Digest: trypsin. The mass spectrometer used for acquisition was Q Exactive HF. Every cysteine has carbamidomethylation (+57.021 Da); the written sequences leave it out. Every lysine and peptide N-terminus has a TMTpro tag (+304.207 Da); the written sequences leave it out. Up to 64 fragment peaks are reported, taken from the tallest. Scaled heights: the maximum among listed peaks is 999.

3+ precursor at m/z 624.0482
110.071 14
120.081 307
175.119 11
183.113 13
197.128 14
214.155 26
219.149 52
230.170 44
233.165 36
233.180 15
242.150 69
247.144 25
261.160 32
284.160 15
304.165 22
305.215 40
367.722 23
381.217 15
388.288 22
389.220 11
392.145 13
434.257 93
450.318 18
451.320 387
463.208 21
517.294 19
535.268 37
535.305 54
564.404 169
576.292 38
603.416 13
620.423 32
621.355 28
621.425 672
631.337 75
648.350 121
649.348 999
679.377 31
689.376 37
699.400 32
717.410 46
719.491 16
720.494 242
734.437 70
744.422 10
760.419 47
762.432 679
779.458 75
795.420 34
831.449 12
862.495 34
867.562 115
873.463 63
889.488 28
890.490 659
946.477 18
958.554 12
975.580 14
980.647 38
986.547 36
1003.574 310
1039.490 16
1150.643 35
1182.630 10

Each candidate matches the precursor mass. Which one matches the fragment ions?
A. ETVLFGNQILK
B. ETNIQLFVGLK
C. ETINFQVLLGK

B, ETNIQLFVGLK. Matched b and y ions stand at 4 for A, 13 for B and 5 for C.

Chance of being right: 0.99
Fragment assignments:
  120.081 imm(F)
  214.155 internal-IQ-CO
  219.149 internal-FV-CO
  233.165 internal-LF-CO
  242.150 internal-IQ
  247.144 internal-FV
  261.160 internal-LF
  304.165 internal-FVG
  305.215 tag ion
  389.220 internal-QLF
  434.257 b1
  451.320 y1
  517.294 b2-H2O
  535.305 b2
  564.404 y2
  603.416 y3-H2O
  621.355 a3
  621.425 y3
  631.337 b3-H2O
  649.348 b3
  720.494 y4
  734.437 a4
  744.422 b4-H2O
  762.432 b4
  862.495 a5
  867.562 y5
  873.463 b5-NH3
  890.490 b5
  975.580 a6
  980.647 y6
  986.547 b6-NH3
  1003.574 b6
  1150.643 b7